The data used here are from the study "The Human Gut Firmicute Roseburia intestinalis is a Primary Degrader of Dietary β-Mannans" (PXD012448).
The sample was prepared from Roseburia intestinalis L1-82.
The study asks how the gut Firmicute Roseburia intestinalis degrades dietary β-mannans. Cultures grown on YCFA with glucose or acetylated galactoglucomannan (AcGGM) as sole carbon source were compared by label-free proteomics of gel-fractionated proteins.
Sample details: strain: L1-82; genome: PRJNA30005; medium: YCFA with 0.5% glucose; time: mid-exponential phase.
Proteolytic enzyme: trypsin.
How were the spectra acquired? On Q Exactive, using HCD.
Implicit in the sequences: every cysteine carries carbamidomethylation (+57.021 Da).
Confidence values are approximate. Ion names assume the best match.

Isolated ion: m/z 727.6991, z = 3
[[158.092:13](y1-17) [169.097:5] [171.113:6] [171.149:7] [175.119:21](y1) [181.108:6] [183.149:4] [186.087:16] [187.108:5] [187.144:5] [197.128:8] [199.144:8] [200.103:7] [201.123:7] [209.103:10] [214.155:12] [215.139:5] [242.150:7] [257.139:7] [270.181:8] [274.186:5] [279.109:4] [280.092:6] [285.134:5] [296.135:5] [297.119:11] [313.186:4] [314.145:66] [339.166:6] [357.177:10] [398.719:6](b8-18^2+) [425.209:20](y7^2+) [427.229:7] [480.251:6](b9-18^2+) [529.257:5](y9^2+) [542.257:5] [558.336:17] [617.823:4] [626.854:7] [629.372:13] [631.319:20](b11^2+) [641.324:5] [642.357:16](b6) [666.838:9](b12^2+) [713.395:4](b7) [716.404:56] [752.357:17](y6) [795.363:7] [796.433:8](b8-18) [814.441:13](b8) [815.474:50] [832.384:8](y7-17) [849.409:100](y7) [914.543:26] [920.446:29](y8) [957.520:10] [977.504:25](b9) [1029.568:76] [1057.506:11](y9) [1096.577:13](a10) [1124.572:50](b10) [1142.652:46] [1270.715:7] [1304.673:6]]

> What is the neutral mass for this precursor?
With 1.00728 as the proton mass, (m/z − 1.00728) × 3 = 2180.075 Da.

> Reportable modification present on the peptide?
Modifications to report: none.

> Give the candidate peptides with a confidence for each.
1. RGVTIDATYFHAPPYTSER	0.99
Another precursor seems to contribute: NAQIDVVSAGQVVR, 2+, precursor 728.40. Ions: 186.087 (b2); 274.186 (y2); 314.145 (b3); 427.229 (b4); 542.257 (b5); 558.336 (y5); 629.372 (y6); 641.324 (b6); 716.404 (y7); 815.474 (y8); 914.543 (y9); 1029.568 (y10); 1142.652 (y11); 1270.715 (y12)